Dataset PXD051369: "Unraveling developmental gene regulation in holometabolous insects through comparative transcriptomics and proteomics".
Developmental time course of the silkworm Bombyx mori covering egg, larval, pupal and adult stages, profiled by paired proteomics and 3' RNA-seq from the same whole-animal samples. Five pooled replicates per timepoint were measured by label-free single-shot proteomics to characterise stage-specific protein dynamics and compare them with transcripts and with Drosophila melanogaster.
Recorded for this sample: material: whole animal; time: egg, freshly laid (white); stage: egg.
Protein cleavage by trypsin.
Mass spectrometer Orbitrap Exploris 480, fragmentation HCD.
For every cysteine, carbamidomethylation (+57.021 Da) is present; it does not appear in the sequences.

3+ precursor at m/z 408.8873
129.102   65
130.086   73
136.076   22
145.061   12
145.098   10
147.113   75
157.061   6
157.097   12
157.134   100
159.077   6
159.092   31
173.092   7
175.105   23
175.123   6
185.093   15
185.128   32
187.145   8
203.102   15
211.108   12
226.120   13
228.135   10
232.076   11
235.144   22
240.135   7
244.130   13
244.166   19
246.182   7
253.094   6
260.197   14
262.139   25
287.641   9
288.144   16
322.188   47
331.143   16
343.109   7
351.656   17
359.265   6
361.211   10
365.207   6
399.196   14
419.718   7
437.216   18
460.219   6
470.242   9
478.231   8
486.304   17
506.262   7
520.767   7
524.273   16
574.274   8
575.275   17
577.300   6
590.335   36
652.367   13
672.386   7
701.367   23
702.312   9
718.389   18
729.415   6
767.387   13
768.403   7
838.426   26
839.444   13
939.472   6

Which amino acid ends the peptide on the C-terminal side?
K, lysine.

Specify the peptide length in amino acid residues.
Residues: 11.

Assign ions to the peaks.
147.11 -> y1 | 262.14 -> y2 | 361.21 -> y3 | 524.27 -> y4 | 652.37 -> y5 | 767.39 -> y6 | 838.43 -> y7 | 419.72 -> y7²⁺ | 939.47 -> y8 | 470.24 -> y8²⁺ | 520.77 -> y9²⁺ | 577.30 -> y10²⁺ | 185.13 -> b2 | 129.10 -> y1-H2O | 130.09 -> y1-NH3 | 244.13 -> y2-H2O | 506.26 -> y4-H2O | 157.13 -> a2 | 145.10 -> internal TA-CO | 173.09 -> internal TA | 185.09 -> internal TT-H2O | 203.10 -> internal TT | 478.23 -> internal ADKY | 136.08 -> imm Y

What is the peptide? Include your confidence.
ALTTADKYVDK (99%)